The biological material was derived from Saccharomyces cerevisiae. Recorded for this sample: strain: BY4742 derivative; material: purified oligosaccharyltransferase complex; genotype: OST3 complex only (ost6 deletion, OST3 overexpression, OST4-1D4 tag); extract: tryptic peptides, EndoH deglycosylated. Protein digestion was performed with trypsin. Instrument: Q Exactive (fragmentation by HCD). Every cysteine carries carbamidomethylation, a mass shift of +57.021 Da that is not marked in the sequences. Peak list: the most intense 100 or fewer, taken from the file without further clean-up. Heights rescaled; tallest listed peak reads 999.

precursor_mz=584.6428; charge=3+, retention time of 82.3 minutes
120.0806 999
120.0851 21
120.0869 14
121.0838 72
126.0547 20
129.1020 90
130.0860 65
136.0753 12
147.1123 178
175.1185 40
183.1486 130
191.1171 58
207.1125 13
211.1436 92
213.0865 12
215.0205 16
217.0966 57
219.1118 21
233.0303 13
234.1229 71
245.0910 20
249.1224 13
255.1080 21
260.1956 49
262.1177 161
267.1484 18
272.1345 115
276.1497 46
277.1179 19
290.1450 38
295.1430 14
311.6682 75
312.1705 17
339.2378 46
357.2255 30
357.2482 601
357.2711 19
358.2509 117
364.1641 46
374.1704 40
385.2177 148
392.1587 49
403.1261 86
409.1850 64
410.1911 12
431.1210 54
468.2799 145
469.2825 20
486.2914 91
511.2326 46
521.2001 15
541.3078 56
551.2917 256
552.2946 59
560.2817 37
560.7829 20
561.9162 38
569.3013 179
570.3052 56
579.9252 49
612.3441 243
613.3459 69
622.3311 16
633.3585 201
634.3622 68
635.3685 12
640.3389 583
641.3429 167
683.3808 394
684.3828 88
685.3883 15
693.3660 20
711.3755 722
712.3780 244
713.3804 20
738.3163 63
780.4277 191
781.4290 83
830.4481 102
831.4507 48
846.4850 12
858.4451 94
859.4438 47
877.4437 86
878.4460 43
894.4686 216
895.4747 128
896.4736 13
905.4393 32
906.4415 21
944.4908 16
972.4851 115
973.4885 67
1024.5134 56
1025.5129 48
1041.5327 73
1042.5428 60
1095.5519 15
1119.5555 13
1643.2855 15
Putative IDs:
- RDIPSAAFNFFEPIK	almost certain
Modified residues: none; Mass error: +1.3 ppm; Share of listed intensity explained: 91%; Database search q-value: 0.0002; Protein: Nucleoporin POM152 (POM152, P39685); Position in protein: 819-833; Organism: Saccharomyces cerevisiae; Measured neutral mass: 1750.907 Da; Order not shown by the fragments: R1-D2, P4-S5
Peaks accounted for: [(120.0806, "immonium F"), (121.0838, "immonium F iso1"), (129.1020, "y(1)-H2O"), (130.0860, "y(1)-NH3"), (147.1123, "y(1)"), (183.1486, "int. IP-CO"), (191.1171, "int. AF-CO"), (211.1436, "int. IP"), (219.1118, "int. AF"), (234.1229, "int. FN-CO"), (249.1224, "int. FE-CO"), (255.1080, "b(2)-NH3"), (260.1956, "y(2)"), (262.1177, "int. FN"), (267.1484, "int. FF-CO"), (272.1345, "b(2)"), (276.1497, "b(5)-H2O^2+"), (277.1179, "int. FE"), (295.1430, "int. FF"), (311.6682, "b(6)-H2O^2+"), (312.1705, "b(6)-H2O^2+ iso1"), (339.2378, "y(3)-H2O"), (357.2255, "a(3)"), (357.2482, "y(3)"), (358.2509, "y(3) iso1"), (374.1704, "int. FEP"), (385.2177, "b(3)"), (409.1850, "int. FNF"), (410.1911, "int. FNF iso1"), (468.2799, "y(4)-H2O"), (469.2825, "y(4)-H2O iso1"), (486.2914, "y(4)"), (541.3078, "a(5)"), (551.2917, "b(5)-H2O"), (552.2946, "b(5)-H2O iso1"), (560.2817, "b(10)^2+"), (560.7829, "b(10)^2+ iso1"), (569.3013, "b(5)"), (570.3052, "b(5) iso1"), (612.3441, "a(6)"), (613.3459, "a(6) iso1"), (622.3311, "b(6)-H2O"), (633.3585, "y(5)"), (634.3622, "y(5) iso1"), (635.3685, "y(5) iso2"), (640.3389, "b(6)"), (641.3429, "b(6) iso1"), (683.3808, "a(7)"), (684.3828, "a(7) iso1"), (685.3883, "a(7) iso2"), (693.3660, "b(7)-H2O"), (711.3755, "b(7)"), (712.3780, "b(7) iso1"), (713.3804, "b(7) iso2"), (780.4277, "y(6)"), (781.4290, "y(6) iso1"), (830.4481, "a(8)"), (831.4507, "a(8) iso1"), (858.4451, "b(8)"), (859.4438, "b(8) iso1"), (877.4437, "y(7)-NH3"), (878.4460, "y(7)-NH3 iso1"), (894.4686, "y(7)"), (895.4747, "y(7) iso1"), (896.4736, "y(7) iso2"), (944.4908, "a(9)"), (972.4851, "b(9)"), (973.4885, "b(9) iso1"), (1024.5134, "y(8)-NH3"), (1025.5129, "y(8)-NH3 iso1"), (1041.5327, "y(8)"), (1042.5428, "y(8) iso1"), (1095.5519, "y(9)-NH3"), (1119.5555, "b(10)")]